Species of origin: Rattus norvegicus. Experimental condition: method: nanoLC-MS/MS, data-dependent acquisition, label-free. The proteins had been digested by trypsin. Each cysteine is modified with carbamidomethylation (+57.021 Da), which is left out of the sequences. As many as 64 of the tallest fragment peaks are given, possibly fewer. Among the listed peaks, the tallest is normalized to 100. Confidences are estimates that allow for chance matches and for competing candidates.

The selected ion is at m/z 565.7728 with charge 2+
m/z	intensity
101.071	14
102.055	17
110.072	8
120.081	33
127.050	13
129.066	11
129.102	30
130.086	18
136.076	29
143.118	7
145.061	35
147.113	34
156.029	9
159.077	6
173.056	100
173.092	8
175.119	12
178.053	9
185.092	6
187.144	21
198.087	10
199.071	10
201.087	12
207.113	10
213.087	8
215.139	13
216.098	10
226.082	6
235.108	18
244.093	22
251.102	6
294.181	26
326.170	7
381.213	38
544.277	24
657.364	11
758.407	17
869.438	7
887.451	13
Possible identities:
#1 DGAETLYSFK [99%]
Mods: none; Calculated mass: 1129.5292 Da; Precursor mass error: +1.7 ppm; Order taken from the database: D1-G2
Explained peaks: 101.071 [int(GA-CO)]; 102.055 [immonium E]; 120.081 [immonium F]; 129.066 [int(GA)]; 129.102 [y1-H2O]; 130.086 [y1-NH3]; 136.076 [immonium Y]; 145.061 [a2]; 147.113 [y1]; 173.056 [b2]; 173.092 [int(AE-CO)]; 187.144 [int(TL-CO)]; 201.087 [int(AE)]; 207.113 [int(SF-CO)]; 215.139 [int(TL)]; 216.098 [a3]; 226.082 [b3-H2O]; 235.108 [int(SF)]; 244.093 [b3]; 251.102 [int(YS)]; 294.181 [y2]; 381.213 [y3]; 544.277 [y4]; 657.364 [y5]; 758.407 [y6]; 869.438 [y7-H2O]; 887.451 [y7]